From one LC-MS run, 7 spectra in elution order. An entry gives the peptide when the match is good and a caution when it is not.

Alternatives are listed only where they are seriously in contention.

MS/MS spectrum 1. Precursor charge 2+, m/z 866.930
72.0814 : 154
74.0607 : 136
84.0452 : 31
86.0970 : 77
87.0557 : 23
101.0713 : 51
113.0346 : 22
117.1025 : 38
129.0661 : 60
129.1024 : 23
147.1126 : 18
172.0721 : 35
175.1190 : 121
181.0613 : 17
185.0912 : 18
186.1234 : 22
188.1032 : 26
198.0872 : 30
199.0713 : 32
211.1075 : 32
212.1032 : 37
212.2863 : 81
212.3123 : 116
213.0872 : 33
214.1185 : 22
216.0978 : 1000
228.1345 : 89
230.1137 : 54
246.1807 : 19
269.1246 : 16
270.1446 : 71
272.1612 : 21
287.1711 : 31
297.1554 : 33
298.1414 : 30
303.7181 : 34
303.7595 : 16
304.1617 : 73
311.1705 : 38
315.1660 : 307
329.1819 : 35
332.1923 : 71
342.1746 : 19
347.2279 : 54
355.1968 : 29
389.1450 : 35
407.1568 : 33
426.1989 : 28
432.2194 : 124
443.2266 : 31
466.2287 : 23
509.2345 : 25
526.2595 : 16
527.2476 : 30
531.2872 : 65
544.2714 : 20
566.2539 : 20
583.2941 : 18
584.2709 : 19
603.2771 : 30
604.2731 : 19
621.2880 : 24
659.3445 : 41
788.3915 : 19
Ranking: {"TNVQTGLTEEQVQER selected as M+1": "99%"}
Marked peaks: 175.1190 y1, 304.1617 y2, 432.2194 y3, 531.2872 y4, 659.3445 y5, 788.3915 y6, 216.0978 b2, 315.1660 b3, 443.2266 b4, 544.2714 b5, 198.0872 b2-18, 199.0713 b2-17, 297.1554 b3-18, 298.1414 b3-17, 426.1989 b4-17, 526.2595 b5-18, 527.2476 b5-17, 584.2709 b6-17, 74.0607 a1, 188.1032 a2, 287.1711 a3, 186.1234 int(NV-28), 212.1032 int(QT-18), 214.1185 int(NV), 228.1345 int(VQ), 230.1137 int(QT), 272.1612 int(TGL), 311.1705 int(VQT-18), 329.1819 int(VQT), 342.1746 int(NVQ), 72.0814 imm. V, 84.0452 imm. E-18, 86.0970 imm. L/I, 87.0557 imm. N, 101.0713 imm. Q

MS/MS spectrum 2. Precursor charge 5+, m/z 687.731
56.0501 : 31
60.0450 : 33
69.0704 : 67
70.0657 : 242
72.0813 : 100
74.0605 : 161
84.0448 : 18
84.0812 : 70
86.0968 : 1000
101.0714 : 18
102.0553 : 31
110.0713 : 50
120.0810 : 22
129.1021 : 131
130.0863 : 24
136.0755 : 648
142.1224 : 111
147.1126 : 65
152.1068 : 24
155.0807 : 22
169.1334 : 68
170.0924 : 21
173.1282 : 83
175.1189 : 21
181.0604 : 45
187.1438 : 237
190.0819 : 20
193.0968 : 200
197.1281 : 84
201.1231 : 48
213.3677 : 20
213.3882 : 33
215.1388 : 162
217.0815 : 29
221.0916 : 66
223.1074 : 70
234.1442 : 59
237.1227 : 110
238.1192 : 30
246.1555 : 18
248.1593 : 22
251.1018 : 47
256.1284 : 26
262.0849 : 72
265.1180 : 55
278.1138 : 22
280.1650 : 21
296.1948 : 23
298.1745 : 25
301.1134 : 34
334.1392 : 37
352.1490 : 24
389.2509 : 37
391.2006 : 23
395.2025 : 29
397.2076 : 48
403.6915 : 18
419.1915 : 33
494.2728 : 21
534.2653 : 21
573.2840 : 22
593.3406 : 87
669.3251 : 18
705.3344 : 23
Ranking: {"ITVTGHVDTTKPGTYPVTYSYTDETGNHYSK selected as M+2": "60%"}
Marked peaks: 147.1126 y1, 74.0605 y1^2, 234.1442 y2, 397.2076 y3, 534.2653 y4, 705.3344 y6, 403.6915 y7^2, 215.1388 b2, 129.1021 y1-18, 130.0863 y1-17, 197.1281 b2-18, 296.1948 b3-18, 187.1438 a2, 155.0807 int(PG), 173.1282 int(TV-28), 201.1231 int(TV), 217.0815 int(DT), 223.1074 int(YS-28), 237.1227 int(TY-28), 238.1192 int(PGT-18), 251.1018 int(YS), 256.1284 int(PGT), 265.1180 int(TY), 280.1650 int(PVT-18), 298.1745 int(PVT), 334.1392 int(TYS-18), 352.1490 int(TYS), 395.2025 int(VTGH), 419.1915 int(PGTY), 60.0450 imm. S, 70.0657 imm. P, 72.0813 imm. V, 84.0448 imm. E-18, 84.0812 imm. K-17, 86.0968 imm. L/I, 102.0553 imm. E, 110.0713 imm. H, 136.0755 imm. Y

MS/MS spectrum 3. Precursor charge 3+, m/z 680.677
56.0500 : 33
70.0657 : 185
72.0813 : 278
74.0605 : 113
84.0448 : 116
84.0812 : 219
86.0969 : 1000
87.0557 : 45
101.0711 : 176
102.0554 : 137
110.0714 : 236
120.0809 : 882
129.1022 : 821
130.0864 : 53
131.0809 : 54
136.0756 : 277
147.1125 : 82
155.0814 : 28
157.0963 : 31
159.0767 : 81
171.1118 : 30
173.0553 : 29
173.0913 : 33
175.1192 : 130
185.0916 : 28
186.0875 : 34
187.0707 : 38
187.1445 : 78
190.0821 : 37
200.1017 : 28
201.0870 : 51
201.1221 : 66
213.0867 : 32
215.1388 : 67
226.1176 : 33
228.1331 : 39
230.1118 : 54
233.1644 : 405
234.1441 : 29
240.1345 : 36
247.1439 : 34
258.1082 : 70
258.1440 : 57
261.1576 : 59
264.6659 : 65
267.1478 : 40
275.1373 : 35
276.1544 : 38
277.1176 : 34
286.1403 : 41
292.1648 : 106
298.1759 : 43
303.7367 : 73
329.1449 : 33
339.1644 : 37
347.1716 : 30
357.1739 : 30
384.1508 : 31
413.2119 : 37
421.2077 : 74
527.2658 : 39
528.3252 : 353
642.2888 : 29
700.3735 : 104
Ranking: not identified

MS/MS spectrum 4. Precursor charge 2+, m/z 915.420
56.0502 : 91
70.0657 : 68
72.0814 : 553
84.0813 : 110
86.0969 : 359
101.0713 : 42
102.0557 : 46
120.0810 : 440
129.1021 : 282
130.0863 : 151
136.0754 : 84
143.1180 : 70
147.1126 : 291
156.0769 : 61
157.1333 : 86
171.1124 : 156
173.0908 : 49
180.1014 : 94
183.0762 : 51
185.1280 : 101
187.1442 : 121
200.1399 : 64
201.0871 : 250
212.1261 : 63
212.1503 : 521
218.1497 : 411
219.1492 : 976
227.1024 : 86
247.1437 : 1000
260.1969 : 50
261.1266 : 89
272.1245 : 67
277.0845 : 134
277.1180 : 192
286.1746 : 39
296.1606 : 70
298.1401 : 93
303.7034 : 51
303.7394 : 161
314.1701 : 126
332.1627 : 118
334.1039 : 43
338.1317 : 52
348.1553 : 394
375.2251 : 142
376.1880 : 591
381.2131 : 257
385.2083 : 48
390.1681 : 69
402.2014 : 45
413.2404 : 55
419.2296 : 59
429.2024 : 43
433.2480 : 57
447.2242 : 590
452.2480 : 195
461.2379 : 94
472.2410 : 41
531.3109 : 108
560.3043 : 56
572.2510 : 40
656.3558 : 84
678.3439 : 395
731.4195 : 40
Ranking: {"VFEAIM[Oxidation]EGEEPEAYAK selected as M+1": "99%"}
Marked peaks: 147.1126 y1, 218.1497 y2, 381.2131 y3, 452.2480 y4, 678.3439 y6, 247.1437 b2, 376.1880 b3, 447.2242 b4, 560.3043 b5, 129.1021 y1-18, 130.0863 y1-17, 200.1399 y2-18, 219.1492 a2, 419.2296 a4, 157.1333 int(AI-28), 173.0908 int(EA-28), 183.0762 int(EA-18), 185.1280 int(AI), 201.0871 int(EA), 227.1024 int(EP), 261.1266 int(IM[Oxidation]), 277.0845 int(M[Oxidation]E), 277.1180 int(FE), 296.1606 int(EAI-18), 298.1401 int(PEA), 314.1701 int(EAI), 332.1627 int(AIM[Oxidation]), 334.1039 int(M[Oxidation]EG), 348.1553 int(FEA), 390.1681 int(IM[Oxidation]E), 461.2379 int(FEAI), 70.0657 imm. P, 72.0814 imm. V, 84.0813 imm. K-17, 86.0969 imm. L/I, 102.0557 imm. E, 120.0810 imm. F, 136.0754 imm. Y

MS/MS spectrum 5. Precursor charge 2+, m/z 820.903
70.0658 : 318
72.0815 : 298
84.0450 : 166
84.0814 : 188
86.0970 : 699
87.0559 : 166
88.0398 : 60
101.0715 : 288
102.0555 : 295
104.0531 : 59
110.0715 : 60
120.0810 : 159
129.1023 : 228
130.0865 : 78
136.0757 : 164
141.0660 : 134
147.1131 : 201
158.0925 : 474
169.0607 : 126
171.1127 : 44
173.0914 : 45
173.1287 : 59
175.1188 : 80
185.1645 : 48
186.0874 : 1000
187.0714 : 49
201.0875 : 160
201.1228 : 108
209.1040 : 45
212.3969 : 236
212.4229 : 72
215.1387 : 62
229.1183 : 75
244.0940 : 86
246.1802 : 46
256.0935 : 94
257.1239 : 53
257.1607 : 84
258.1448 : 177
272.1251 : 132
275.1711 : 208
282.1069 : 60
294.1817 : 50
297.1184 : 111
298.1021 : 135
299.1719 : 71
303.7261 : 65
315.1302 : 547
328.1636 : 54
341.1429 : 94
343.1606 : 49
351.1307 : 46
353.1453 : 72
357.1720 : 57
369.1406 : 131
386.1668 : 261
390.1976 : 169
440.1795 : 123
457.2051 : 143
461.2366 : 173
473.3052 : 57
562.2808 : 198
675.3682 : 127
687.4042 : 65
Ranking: {"NAEAAMTLYLTADQK selected as M+1": "99%"}
Marked peaks: 147.1131 y1, 275.1711 y2, 390.1976 y3, 461.2366 y4, 562.2808 y5, 675.3682 y6, 186.0874 b2, 315.1302 b3, 386.1668 b4, 457.2051 b5, 129.1023 y1-18, 130.0865 y1-17, 257.1607 y2-18, 258.1448 y2-17, 169.0607 b2-17, 297.1184 b3-18, 298.1021 b3-17, 369.1406 b4-17, 440.1795 b5-17, 87.0559 a1, 158.0925 a2, 173.0914 int(TA), 187.0714 int(AD), 201.0875 int(AE), 215.1387 int(TL), 244.0940 int(DQ), 272.1251 int(AEA), 343.1606 int(AEAA), 84.0450 imm. E-18, 84.0814 imm. K-17, 86.0970 imm. L/I, 88.0398 imm. D, 101.0715 imm. Q, 102.0555 imm. E, 104.0531 imm. M, 136.0757 imm. Y

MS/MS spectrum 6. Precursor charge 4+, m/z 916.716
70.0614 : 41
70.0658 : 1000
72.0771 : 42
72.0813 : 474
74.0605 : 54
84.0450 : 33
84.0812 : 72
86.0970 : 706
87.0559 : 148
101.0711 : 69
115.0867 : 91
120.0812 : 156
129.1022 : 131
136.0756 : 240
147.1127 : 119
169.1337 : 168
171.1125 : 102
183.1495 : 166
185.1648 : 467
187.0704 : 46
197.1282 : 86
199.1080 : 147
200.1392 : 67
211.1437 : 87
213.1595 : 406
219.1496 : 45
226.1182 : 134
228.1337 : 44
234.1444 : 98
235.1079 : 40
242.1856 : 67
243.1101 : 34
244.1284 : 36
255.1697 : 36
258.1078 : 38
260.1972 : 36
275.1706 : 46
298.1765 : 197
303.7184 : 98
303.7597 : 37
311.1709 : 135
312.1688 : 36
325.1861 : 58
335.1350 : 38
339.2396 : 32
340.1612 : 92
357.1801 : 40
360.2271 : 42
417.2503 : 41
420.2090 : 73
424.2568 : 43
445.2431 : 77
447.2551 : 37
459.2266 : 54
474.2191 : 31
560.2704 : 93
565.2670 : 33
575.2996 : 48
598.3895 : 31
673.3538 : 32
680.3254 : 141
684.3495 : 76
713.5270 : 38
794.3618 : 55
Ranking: {"IVFSSTAATYGNPVNIPIKETDPQNPINPYGESK selected as M+2": "50%"}
Marked peaks: 147.1127 y1, 74.0605 y1^2, 234.1444 y2, 420.2090 y4, 680.3254 y6, 794.3618 y7, 213.1595 b2, 360.2271 b3, 447.2551 b4, 129.1022 y1-18, 565.2670 y5-18, 185.1648 a2, 169.1337 int(PV-28), 183.1495 int(IP-28), 187.0704 int(GE), 197.1282 int(PV), 200.1392 int(NI-28), 211.1437 int(IP), 226.1182 int(PQ), 228.1337 int(NI), 235.1079 int(FS), 242.1856 int(IK), 243.1101 int(QN), 244.1284 int(TAA), 311.1709 int(NPV), 325.1861 int(NIP), 335.1350 int(YGN), 339.2396 int(PIK), 340.1612 int(PQN), 424.2568 int(PVNI), 474.2191 int(KETD), 70.0658 imm. P, 72.0813 imm. V, 84.0450 imm. E-18, 84.0812 imm. K-17, 86.0970 imm. L/I, 87.0559 imm. N, 101.0711 imm. Q, 120.0812 imm. F, 136.0756 imm. Y

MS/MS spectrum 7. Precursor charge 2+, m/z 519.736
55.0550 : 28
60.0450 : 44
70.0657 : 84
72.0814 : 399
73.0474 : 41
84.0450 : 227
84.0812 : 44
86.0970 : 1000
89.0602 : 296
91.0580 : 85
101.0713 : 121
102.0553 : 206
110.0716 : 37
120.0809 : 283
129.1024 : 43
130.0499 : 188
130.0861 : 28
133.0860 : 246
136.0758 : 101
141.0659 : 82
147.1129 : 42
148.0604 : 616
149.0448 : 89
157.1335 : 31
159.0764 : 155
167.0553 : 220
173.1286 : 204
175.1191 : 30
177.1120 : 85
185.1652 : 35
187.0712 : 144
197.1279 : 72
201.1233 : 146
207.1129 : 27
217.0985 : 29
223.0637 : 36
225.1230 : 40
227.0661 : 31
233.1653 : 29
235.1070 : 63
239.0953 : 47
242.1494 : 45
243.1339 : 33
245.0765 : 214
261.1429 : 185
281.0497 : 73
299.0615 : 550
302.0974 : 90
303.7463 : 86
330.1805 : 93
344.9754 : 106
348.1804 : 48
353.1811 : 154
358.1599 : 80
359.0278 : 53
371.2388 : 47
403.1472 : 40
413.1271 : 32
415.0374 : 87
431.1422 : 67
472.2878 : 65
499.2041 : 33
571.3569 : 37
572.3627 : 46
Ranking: {"GEDEIFSLE": "99%"}
Marked peaks: 148.0604 y1, 261.1429 y2, 348.1804 y3, 187.0712 b2, 302.0974 b3, 431.1422 b4, 130.0499 y1-18, 243.1339 y2-18, 413.1271 b4-18, 159.0764 a2, 403.1472 a4, 358.1599 int(DEI), 60.0450 imm. S, 84.0450 imm. E-18, 86.0970 imm. L/I, 102.0553 imm. E, 120.0809 imm. F

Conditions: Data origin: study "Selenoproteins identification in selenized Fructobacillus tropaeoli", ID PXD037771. This sample is of Fructobacillus tropaeoli origin. Recorded for this sample: strain: CRL 2034; material: cell-free extract; medium: MRSf; time: 24 h growth; extract: size-exclusion chromatography selenium peak fraction, trypsin digest. Enzyme used for proteolysis: trypsin. Instrument: Q Exactive HF; fragmentation: HCD.